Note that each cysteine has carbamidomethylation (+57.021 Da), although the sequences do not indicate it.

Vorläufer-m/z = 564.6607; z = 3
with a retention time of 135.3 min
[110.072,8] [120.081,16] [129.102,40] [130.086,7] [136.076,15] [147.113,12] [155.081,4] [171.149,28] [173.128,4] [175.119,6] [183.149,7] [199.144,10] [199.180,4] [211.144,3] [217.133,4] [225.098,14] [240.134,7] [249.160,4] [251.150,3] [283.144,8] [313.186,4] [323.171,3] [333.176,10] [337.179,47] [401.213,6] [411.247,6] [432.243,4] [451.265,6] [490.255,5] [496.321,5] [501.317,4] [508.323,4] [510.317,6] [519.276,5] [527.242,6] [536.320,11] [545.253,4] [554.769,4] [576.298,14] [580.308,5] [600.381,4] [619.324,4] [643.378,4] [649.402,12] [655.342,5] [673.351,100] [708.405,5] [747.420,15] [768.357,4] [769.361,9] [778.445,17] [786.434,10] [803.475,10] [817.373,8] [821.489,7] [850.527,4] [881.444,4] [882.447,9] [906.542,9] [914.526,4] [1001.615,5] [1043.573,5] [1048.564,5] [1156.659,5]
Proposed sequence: VVSHLIEKLPGSVGEK (99%)
Monoisotopic mass: 1690.9618 Da
Precursor mass error: -0.9 ppm
Share of listed intensity explained: 70%
Protein match: Plakophilin-3 (PKP3, Q9Y446)
Observed mass: 1690.960 Da
Residues whose order the peaks leave open: S3-L5, G14-E15
Peak labels:
[110.072,8][imm. H] [120.081,16][?] [129.102,40][y(1)-H2O] [130.086,7][y(1)-NH3] [136.076,15][?] [147.113,12][y(1)] [155.081,4][internal PG] [171.149,28][a(2)] [173.128,4][?] [175.119,6][?] [183.149,7][internal LP-CO] [199.144,10][b(2)] [199.180,4][?] [211.144,3][internal LP] [217.133,4][?] [225.098,14][internal SH] [240.134,7][?] [249.160,4][?] [251.150,3][internal HL] [283.144,8][?] [313.186,4][?] [323.171,3][?] [333.176,10][y(3)] [337.179,47][y(7) 2+] [401.213,6][?] [411.247,6][?] [432.243,4][y(4)] [451.265,6][internal SHLI] [490.255,5][?] [496.321,5][?] [501.317,4][?] [508.323,4][a(5)] [510.317,6][b(9) 2+] [519.276,5][y(5)] [527.242,6][internal PGSVGE] [536.320,11][b(5)] [545.253,4][?] [554.769,4][?] [576.298,14][y(6)] [580.308,5][?] [600.381,4][?] [619.324,4][?] [643.378,4][?] [649.402,12][b(6)] [655.342,5][y(7)-H2O] [673.351,100][y(7)] [708.405,5][?] [747.420,15][y(14) 2+] [768.357,4][?] [769.361,9][?] [778.445,17][b(7)] [786.434,10][y(8)] [803.475,10][?] [817.373,8][?] [821.489,7][?] [850.527,4][?] [881.444,4][?] [882.447,9][?] [906.542,9][b(8)] [914.526,4][y(9)] [1001.615,5][b(9)-H2O] [1043.573,5][y(10)] [1048.564,5][?] [1156.659,5][y(11)]

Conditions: Species: Homo sapiens. Experimental condition: material: cell line; strain: PEO1. Digestion protease: trypsin. Precursors were fragmented using HCD.